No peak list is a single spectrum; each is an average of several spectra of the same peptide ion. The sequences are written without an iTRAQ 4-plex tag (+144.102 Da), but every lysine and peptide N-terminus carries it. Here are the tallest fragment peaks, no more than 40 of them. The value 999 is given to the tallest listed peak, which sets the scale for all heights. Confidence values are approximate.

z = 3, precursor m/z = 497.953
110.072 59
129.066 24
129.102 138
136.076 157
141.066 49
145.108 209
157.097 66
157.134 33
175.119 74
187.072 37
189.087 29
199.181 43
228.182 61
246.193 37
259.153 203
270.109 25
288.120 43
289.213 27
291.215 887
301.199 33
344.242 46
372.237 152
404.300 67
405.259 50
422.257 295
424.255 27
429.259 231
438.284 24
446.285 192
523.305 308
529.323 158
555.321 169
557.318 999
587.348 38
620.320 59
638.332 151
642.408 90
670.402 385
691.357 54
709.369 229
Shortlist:
  NIGQLIADTMK (prob. 99%)
Assigned peaks: 557.318 b4; 291.215 y1; 670.402 b5; 523.305 y3; 422.257 y2; 429.259 b3; 709.369 y5; 145.108 intact tag; 259.153 b1; 529.323 a4; 372.237 b2; 638.332 y4; 642.408 a5; 620.320 y4-H2O; 691.357 y5-H2O; 344.242 a2; 288.120 ADT internal; 187.072 AD internal; 270.109 ADT-H2O internal

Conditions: Biological source: Plasmodium falciparum. Spectra were acquired by HCD fragmentation.